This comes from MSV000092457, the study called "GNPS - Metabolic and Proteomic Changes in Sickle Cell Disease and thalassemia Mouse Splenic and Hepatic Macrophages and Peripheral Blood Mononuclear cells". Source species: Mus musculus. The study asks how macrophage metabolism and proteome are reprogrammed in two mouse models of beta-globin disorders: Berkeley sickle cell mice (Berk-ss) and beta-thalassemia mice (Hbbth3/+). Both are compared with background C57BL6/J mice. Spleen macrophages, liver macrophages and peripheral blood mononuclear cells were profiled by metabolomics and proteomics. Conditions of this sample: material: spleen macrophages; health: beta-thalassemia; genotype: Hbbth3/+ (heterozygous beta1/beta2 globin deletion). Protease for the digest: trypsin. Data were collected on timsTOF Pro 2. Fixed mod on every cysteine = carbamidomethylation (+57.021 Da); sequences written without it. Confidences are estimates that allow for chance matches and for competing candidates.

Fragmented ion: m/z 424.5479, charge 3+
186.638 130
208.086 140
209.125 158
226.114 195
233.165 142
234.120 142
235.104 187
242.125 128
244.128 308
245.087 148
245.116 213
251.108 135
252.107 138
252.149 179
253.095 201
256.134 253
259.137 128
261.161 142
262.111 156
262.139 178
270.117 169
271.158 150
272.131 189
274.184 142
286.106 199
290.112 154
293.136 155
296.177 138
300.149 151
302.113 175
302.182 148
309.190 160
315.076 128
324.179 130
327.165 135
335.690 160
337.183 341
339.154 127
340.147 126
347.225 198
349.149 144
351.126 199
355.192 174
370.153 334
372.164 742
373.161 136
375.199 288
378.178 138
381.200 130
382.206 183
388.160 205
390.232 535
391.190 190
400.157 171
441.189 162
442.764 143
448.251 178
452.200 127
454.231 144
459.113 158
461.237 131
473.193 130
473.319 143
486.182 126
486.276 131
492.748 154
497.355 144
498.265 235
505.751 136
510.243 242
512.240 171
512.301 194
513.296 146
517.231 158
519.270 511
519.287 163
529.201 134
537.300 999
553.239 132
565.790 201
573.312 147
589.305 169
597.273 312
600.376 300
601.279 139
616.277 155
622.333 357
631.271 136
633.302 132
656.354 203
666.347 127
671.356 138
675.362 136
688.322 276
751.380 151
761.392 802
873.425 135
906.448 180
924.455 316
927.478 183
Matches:
1. SFLYSHFKDK | confident
Mods: none; Formula: C61H86N14O16; Backbone bonds with an ion: 6 of 9; Protein match: Leukotriene A-4 hydrolase (Lta4h, P24527); Position in protein: 427-436; Organism: Mus musculus; Observed mass: 1270.622 Da
Annotated peaks: 262.14 [y2], 390.23 [y3], 537.30 [y4], 761.39 [y6], 381.20 [y6++], 924.46 [y7], 519.27 [y8++], 235.10 [b2], 505.75 [b8++], 244.13 [y2-H2O], 245.12 [y2-NH3], 519.29 [y4-H2O], 656.35 [y5-H2O], 906.45 [y7-H2O], 372.16 [internal SHF], 388.16 [internal YSH]